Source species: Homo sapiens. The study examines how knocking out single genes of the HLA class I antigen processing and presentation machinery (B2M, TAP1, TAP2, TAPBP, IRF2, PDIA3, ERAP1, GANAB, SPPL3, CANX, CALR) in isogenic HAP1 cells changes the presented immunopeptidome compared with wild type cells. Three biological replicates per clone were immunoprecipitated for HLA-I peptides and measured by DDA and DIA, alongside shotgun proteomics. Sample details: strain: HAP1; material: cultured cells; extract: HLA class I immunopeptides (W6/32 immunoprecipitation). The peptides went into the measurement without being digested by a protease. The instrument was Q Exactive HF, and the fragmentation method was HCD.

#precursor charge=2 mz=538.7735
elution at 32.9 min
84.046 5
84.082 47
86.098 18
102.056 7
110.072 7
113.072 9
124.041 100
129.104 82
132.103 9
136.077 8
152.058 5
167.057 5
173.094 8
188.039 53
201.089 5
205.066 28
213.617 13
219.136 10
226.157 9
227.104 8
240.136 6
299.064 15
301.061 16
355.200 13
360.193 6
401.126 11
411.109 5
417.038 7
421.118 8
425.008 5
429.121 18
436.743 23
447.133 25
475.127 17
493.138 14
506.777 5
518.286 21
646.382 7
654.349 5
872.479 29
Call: GM[Oxidation]PEKPTTTV, 90%
Elemental formula: C45H77N11O17S | Backbone bonds with an ion: 4 of 9 | Protein: DNA mismatch repair protein Msh2 (MSH2, P43246) | Protein's organism: Homo sapiens | Measured neutral mass: 1075.532 Da | Stretches of unproven order: G1-M2, P3-E4, P6-T8, T9-V10
Labelled peaks: 84.082 = imm(K-NH3) | 872.479 = y8 | 205.066 = b2 | 436.743 = y8(2+) | 518.286 = y5 | 219.136 = y2 | 102.056 = imm(E) | 646.382 = y6 | 506.777 = prec-CH4SO(2+) | 84.046 = imm(E-H2O)